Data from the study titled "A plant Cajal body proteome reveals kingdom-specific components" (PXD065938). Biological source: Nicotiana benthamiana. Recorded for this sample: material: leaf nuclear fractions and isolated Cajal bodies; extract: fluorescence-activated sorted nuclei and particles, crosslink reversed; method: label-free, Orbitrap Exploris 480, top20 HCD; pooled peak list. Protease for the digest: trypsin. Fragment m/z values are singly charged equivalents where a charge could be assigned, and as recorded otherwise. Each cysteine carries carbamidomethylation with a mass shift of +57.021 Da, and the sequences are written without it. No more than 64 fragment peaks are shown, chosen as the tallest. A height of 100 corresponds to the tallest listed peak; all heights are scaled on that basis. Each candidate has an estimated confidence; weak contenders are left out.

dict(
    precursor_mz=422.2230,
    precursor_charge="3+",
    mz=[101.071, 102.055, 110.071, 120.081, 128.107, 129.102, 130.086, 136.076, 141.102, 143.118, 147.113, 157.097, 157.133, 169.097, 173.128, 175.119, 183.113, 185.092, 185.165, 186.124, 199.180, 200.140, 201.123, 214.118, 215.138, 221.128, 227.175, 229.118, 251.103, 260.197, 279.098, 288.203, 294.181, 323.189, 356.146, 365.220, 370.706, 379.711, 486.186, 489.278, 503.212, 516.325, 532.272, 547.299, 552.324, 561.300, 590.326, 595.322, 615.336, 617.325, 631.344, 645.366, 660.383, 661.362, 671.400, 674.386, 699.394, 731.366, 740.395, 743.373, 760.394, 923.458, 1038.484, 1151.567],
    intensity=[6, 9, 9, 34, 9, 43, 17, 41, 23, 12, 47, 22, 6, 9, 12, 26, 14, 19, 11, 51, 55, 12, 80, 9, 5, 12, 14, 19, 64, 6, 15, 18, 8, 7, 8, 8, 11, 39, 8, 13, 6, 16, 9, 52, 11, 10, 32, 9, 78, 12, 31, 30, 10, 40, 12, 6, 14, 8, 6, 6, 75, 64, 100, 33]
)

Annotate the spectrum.
1038.484: y8 | 760.394: y6 | 923.458: y7 | 199.180: a2 | 147.113: y1 | 129.102: y1-H2O | 136.076: imm(Y) | 1151.567: y9 | 645.366: y5 | 130.086: y1-NH3 | 516.325: y4 | 227.175: b2 | 102.055: imm(E) | 323.189: y5++ | 743.373: y6-NH3

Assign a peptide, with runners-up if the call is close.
{"LLDYDENVRK": "99%"}

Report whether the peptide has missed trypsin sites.
Total missed: 1 (after R9).